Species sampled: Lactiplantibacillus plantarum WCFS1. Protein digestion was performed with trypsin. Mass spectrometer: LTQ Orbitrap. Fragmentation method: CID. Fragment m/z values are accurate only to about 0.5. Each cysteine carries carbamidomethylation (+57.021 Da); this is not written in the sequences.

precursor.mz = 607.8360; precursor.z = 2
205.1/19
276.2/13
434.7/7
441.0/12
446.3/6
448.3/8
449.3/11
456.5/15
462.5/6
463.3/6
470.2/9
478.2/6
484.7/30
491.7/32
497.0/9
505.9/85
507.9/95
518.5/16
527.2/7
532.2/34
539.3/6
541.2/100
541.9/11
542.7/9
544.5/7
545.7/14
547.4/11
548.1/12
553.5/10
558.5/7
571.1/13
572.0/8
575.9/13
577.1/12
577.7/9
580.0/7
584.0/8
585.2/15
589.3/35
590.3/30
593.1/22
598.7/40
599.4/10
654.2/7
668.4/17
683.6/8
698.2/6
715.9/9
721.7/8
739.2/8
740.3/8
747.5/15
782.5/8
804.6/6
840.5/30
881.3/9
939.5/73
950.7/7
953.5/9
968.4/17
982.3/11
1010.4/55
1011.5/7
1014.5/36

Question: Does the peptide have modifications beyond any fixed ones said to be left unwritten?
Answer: None to report.

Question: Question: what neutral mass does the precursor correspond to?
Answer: 1213.657 Da, i.e. (m/z − 1.00728) × 2.

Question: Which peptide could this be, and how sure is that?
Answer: ISPKIETAVAAD
Confidence in the match: 0.99
Could also be: none close

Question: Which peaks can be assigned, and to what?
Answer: 205.1 = y2 +AD, 276.2 = y3 +A, 446.3 = y5 +AV, 1014.5 = y10, 507.9 = y10 2+, 539.3 = b5, 668.4 = b6 +E, 840.5 = b8 +TA, 939.5 = b9 +V, 470.2 = b9 2+, 505.9 = b10 2+ +A, 598.7 = parent-H2O 2+

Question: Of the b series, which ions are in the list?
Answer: b5, b6, b8, b9 and b10.